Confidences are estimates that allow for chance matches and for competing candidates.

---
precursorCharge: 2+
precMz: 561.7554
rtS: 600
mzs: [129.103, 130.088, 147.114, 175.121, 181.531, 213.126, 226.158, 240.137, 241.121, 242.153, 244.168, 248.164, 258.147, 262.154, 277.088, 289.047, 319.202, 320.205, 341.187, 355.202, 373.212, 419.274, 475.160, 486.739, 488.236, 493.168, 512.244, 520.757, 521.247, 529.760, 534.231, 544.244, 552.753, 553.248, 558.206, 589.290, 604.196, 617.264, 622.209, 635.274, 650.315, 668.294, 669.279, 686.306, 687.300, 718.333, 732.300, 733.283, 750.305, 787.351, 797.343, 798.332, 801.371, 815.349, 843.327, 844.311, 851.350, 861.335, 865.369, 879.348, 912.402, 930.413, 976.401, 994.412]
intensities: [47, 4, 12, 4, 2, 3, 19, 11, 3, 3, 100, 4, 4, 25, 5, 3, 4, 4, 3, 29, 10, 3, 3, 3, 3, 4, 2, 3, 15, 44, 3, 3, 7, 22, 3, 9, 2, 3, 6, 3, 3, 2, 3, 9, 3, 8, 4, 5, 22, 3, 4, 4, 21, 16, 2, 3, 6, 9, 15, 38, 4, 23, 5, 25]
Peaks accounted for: 147.114 [y1 +K], 244.168 [y2 +P], 373.212 [y3 +E], 488.236 [y4 +D], 589.290 [y5 +T], 718.333 [y6 +E], 865.369 [y7 +M[Oxidation]], 994.412 [y8 +E], 258.147 [b2 +KE], 534.231 [b4 +M[Oxidation]E], 635.274 [b5 +T], 750.305 [b6 +D], 879.348 [b7 +E], 976.401 [b8 +P], 129.103 [y1-H2O], 130.088 [y1-NH3], 226.158 [y2-H2O], 355.202 [y3-H2O], 801.371 [y7-CH4SO], 930.413 [y8-CH4SO], 240.137 [b2-H2O], 241.121 [b2-NH3], 341.187 [b3-CH4SO], 617.264 [b5-H2O], 686.306 [b6-CH4SO], 732.300 [b6-H2O], 733.283 [b6-NH3], 815.349 [b7-CH4SO], 861.335 [b7-H2O], 912.402 [b8-CH4SO], 851.350 [a7], 529.760 [prec-CH4SO^2], 552.753 [prec-H2O^2], 553.248 [prec-NH3^2], 277.088 [int(EM[Oxidation])], 493.168 [int(M[Oxidation]ETD)]
Candidates, best first:
- KEM[Oxidation]ETDEPK: 0.99
Modifications: oxidation on M3
Chemical formula: C45H75N11O20S
Calculated mass: 1121.4911 Da
Share of listed intensity explained: 82%
Backbone bonds with an ion: 8 of 8
Source protein: Heat shock protein 83 (Hsp83, P02828)
Precursor neutral mass: 1121.496 Da
Residues the ladder does not order: none

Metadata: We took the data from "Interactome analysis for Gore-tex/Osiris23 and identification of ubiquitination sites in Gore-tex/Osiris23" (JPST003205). Taxon: Drosophila melanogaster. Conditions of this sample: strain: Schneider 2 (S2) cells; material: cultured cells; medium: Sf-900II serum-free medium. The protein sample was treated with trypsin for digestion.